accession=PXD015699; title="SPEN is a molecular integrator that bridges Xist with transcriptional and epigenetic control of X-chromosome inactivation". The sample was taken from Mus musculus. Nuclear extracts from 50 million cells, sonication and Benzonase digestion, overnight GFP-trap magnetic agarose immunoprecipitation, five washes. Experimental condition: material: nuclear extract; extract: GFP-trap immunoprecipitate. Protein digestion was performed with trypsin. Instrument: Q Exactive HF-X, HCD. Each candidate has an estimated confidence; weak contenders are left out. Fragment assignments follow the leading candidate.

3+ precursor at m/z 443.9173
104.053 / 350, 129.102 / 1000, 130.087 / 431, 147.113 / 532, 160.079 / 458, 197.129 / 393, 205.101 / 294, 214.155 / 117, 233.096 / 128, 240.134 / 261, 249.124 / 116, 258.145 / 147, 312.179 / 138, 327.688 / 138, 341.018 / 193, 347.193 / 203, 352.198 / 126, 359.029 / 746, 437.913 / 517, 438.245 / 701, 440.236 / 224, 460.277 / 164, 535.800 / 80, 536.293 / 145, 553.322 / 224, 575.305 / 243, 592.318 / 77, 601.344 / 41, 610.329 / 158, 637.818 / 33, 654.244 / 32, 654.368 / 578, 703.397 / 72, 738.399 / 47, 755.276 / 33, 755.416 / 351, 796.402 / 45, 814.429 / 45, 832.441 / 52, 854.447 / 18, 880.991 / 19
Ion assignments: 147.113 (y1); 347.193 (y3); 460.277 (y4); 575.305 (y5); 703.397 (y6); 352.198 (y6++); 832.441 (y7); 601.344 (y10++); 592.318 (b10++); 129.102 (y1-H2O); 130.087 (y1-NH3); 258.145 (y2-H2O); 814.429 (y7-H2O); 535.800 (y9-H2O++); 536.293 (y9-NH3++); 214.155 (a2); 437.913 (parent-H2O+++); 438.245 (parent-NH3+++)
Plausible peptides: {"QLQKEKDLAEK": "very high, 99%"}
PTMs: none
Calculated monoisotopic mass: 1328.7300 Da
Precursor error: +0.1 ppm
Share of listed intensity explained: 49%
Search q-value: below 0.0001
Neutral mass: 1328.730 Da
Residues the ladder does not order: L2-K4, A9-E10